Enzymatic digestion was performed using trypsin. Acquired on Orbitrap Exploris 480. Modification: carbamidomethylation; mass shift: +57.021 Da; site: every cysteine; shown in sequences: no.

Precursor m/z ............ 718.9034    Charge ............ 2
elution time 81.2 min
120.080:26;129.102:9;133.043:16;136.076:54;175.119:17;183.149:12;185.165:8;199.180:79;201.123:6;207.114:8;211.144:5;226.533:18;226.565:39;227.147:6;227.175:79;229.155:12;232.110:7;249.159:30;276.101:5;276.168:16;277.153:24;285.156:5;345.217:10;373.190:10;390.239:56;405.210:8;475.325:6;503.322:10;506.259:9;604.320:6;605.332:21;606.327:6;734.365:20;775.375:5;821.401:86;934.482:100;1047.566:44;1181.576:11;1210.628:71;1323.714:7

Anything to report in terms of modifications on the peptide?
No, nothing to report.

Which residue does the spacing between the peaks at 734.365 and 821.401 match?
The spacing comes out at 87.036. That corresponds to serine (S), residue mass 87.032.

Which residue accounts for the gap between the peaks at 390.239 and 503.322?
That is a gap of 113.083, so it matches leucine or isoleucine (L/I) (residue mass 113.084).

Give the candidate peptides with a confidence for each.
1) IIYIISEVTETR: 99%

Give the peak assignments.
[(175.12, "y1"), (276.17, "y2"), (405.21, "y3"), (506.26, "y4"), (605.33, "y5"), (734.37, "y6"), (821.40, "y7"), (934.48, "y8"), (1047.57, "y9"), (1210.63, "y10"), (1323.71, "y11"), (227.18, "b2"), (390.24, "b3"), (503.32, "b4"), (199.18, "a2"), (475.33, "a4"), (201.12, "internal-IS"), (249.16, "internal-IY-CO"), (277.15, "internal-IY"), (136.08, "immonium Y")]

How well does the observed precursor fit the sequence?
The m/z should be 718.9034 in theory, so the error is 0.0 ppm.

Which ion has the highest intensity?
You are looking at y8 at m/z 934.482, which corresponds to the last 8 residues (ISEVTETR), charge 1+.

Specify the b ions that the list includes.
b2, b3 and b4.